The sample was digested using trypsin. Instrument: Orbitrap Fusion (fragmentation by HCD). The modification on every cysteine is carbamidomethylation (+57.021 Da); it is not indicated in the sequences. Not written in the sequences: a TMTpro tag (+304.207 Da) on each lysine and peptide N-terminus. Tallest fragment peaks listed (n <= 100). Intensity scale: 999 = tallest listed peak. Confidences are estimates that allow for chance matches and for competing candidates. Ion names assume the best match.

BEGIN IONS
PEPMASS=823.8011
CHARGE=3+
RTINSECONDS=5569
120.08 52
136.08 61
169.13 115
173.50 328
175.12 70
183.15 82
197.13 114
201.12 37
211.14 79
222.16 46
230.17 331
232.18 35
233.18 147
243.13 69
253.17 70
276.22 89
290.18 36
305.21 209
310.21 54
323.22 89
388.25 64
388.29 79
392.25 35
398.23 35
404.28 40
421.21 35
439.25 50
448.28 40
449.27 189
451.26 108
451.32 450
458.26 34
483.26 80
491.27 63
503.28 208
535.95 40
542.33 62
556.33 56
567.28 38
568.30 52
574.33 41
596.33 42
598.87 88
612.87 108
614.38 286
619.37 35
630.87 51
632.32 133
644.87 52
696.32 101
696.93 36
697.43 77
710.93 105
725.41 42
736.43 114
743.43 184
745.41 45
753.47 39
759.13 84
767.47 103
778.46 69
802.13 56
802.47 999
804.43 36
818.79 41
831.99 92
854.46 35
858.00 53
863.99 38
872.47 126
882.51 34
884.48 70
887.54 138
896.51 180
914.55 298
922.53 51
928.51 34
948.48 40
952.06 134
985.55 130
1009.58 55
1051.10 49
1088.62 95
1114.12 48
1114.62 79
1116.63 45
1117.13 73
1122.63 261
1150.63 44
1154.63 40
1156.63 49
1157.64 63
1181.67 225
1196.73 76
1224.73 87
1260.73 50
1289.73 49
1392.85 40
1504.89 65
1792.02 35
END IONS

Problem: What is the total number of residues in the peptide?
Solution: A total of 15 residues.

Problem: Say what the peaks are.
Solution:
Y immonium 136.08
cleaved tag 305.21
internal IPV 310.21
internal PVLE 439.25
y1 451.32
b5(2+) 483.26
b2-CH4SO 503.28
b2 567.28
internal PVLEE 568.30
y2 614.38
b3-CH4SO 632.32
b8(2+) 644.87
b3 696.32
y3-H2O 725.41
y3 743.43
b4-CH4SO 745.41
p-CH4SO(3+) 802.47
y4-H2O 854.46
b12(2+) 863.99
y4 872.47
y12(2+) 887.54
b13(2+) 928.51
b5-NH3 948.48
y13(2+) 952.06
y5 985.55
y14(2+) 1009.58
b7-H2O 1157.64
y7 1181.67
b8-CH4SO 1224.73
y10 1504.89
b13-CH4SO 1792.02

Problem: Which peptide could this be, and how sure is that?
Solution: M[+15.9949]DELRPLIPVLEEYK (0.99)

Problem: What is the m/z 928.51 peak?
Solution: Peak at m/z 928.51, assigned b13(2+): the first 13 residues (MDELRPLIPVLEE), charge 2+.

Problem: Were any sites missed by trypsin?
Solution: The peptide contains none.